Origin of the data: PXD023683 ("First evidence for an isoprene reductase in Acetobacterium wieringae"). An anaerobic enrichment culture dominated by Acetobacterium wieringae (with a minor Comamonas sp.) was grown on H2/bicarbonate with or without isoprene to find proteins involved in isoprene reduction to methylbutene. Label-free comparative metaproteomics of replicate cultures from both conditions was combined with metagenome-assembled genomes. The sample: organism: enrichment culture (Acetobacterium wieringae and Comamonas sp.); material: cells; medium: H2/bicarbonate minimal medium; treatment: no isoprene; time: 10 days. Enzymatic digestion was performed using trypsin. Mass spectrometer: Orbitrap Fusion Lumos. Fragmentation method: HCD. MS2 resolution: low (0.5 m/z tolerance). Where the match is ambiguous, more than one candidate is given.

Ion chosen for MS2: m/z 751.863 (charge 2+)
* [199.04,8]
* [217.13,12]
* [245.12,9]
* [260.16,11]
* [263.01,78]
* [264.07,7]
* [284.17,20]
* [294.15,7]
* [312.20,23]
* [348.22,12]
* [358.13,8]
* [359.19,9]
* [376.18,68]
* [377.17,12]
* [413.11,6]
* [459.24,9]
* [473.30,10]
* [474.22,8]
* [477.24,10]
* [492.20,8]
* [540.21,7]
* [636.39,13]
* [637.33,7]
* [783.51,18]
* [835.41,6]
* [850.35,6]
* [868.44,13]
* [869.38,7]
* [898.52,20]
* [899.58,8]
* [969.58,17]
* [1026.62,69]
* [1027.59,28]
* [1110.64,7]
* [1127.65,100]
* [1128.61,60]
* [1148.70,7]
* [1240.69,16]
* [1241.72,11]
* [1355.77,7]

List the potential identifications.
M(ox)DITGADFYNVLK
Estimated confidence: 0.99
Runners-up: n/a

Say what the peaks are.
260.16 (y2), 473.30 (y4), 636.39 (y5), 783.51 (y6), 898.52 (y7), 969.58 (y8), 1026.62 (y9), 1127.65 (y10), 1240.69 (y11), 1355.77 (y12), 263.01 (b2), 376.18 (b3), 477.24 (b4), 1110.64 (y10-17), 245.12 (b2-18), 358.13 (b3-18), 459.24 (b4-18), 850.35 (b8-17), 348.22 (a3), 359.19 (y3 or b3-17), 377.17 (b3 iso1), 637.33 (y5 iso1), 899.58 (y7 iso1), 1027.59 (y9 iso1), 1128.61 (y10 iso1), 1241.72 (y11 iso1)

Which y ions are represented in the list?
y2, y4, y5, y6, y7, y8, y9, y10, y11 and y12.